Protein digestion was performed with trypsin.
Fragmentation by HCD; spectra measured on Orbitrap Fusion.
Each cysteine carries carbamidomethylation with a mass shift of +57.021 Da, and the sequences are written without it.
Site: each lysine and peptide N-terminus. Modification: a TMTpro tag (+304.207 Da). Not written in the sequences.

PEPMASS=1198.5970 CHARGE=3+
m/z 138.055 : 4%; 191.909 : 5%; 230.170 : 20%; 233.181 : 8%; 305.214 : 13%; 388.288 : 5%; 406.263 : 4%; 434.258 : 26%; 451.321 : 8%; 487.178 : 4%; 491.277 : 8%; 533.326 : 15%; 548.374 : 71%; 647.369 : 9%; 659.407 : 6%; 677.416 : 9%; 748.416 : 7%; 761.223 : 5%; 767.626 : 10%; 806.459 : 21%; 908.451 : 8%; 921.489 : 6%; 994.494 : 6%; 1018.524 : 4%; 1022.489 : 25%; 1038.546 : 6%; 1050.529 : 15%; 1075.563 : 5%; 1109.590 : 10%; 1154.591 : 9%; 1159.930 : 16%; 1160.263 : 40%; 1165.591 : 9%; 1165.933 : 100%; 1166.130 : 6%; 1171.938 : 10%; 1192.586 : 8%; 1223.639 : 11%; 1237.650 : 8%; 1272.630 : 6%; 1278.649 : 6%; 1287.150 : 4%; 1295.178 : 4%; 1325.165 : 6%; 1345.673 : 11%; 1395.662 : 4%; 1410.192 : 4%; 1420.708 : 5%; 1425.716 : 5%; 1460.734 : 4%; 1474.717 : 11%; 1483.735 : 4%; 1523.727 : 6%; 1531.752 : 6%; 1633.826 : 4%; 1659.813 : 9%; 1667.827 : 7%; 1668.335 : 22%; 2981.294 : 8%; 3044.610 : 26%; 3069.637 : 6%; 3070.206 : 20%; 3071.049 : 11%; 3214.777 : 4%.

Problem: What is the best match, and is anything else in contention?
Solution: EVNTCNPSTITGTLSRLS[Phospho]LDEDEEPK
Estimated confidence: high, 90%

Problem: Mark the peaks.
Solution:
ion	m/z
cleaved tag	305.214
a1	406.263
b1	434.258
y1	451.321
b2	533.326
y2	548.374
b3	647.369
y3-H2O	659.407
y3	677.416
b4	748.416
y4	806.459
b5	908.451
y5	921.489
a6	994.494
b16++	1018.524
b6	1022.489
y16-H3PO4++	1038.546
y6	1050.529
precursor-H3PO4+++	1165.933
b19-H3PO4++	1166.130
precursor-H2O+++	1192.586
b20-H3PO4++	1223.639
y20-H3PO4++	1237.650
b20++	1272.630
y8	1278.649
b22-H3PO4++	1345.673
b23-H3PO4++	1410.192
b10	1420.708
y10-H3PO4	1460.734
b24-H3PO4++	1474.717

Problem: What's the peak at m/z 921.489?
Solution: Ion y5 is the peak at m/z 921.489: the last 5 residues (DEEPK), charge 1+.

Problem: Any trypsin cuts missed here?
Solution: 1, located after R16.

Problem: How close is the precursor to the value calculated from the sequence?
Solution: The calculated value is m/z 1198.5894, and the resulting error is +6.3 ppm.